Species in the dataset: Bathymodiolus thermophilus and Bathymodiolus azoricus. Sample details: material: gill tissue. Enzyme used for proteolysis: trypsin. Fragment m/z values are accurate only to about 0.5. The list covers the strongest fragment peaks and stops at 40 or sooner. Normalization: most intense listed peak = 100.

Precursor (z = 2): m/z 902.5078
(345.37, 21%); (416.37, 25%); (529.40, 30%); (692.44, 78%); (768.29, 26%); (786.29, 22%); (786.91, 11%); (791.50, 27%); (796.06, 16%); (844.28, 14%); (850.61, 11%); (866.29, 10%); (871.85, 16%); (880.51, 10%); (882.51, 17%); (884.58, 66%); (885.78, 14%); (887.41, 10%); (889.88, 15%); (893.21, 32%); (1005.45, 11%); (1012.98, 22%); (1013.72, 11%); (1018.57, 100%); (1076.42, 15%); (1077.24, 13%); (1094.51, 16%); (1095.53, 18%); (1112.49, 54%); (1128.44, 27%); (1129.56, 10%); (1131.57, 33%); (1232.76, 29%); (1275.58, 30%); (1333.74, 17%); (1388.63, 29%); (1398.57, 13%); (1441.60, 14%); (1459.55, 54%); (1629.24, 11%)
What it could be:
1. NVEQTTINLVYLAGLR (confidence 99%)
Share of listed intensity explained: 72% | Bond coverage: 10 of 15 | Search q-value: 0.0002 | Measured neutral mass: 1803.001 Da | Stretches of unproven order: N1-V2, E3-Q4, N8-L9, G14-R16
Peak annotations: 345.37 [y3+], 416.37 [y4+], 529.40 [y5+], 692.44 [y6+], 768.29 [b7-H2O+], 786.29 [b7+], 786.91 [y14-H2O++], 791.50 [y7+], 796.06 [y14++], 882.51 [b8-H2O+], 887.41 [y8-NH3+], 893.21 [prec-H2O++], 1013.72 [b9+], 1018.57 [y9+], 1094.51 [b10-H2O+], 1095.53 [b10-NH3+], 1112.49 [b10+], 1131.57 [y10+], 1232.76 [y11+], 1275.58 [b11+], 1333.74 [y12+], 1388.63 [b12+], 1441.60 [b13-H2O+], 1459.55 [b13+]